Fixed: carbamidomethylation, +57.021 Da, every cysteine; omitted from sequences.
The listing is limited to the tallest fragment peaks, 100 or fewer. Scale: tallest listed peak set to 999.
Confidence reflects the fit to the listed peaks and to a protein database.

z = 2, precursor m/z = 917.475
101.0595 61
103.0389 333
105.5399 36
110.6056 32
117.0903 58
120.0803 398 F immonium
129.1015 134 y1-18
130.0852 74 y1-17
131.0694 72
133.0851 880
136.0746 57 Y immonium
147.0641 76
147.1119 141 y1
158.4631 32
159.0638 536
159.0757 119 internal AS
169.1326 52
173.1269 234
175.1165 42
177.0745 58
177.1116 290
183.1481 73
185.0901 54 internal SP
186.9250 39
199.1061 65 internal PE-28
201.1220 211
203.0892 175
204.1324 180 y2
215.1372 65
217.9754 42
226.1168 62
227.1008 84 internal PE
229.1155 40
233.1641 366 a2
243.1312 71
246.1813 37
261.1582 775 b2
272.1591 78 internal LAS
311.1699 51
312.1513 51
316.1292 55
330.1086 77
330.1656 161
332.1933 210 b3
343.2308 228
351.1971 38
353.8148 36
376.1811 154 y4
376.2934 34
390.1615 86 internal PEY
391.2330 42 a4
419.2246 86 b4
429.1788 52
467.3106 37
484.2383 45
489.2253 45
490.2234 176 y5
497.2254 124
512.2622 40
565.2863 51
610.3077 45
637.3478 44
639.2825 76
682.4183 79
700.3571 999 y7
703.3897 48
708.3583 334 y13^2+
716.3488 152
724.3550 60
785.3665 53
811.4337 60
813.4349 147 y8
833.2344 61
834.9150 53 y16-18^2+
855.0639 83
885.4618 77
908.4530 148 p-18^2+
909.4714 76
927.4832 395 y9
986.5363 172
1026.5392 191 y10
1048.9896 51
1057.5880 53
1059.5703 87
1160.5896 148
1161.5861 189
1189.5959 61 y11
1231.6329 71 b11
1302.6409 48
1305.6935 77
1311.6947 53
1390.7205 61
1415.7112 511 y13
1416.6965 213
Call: FLASPEYVNLPINGN(+0.98)GK, 90%
Calculated mass: 1832.9309 Da
Cleavages seen: 13 of 16
Species: Homo sapiens
Residues the ladder does not order: F1-L2, P5-E6, G14-N15

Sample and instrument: The sample analysed here came from Homo sapiens. Sample details: material: colorectal tissue, microdissected cells (FFPE); clinical group: adenoma. The fragmentation method was HCD.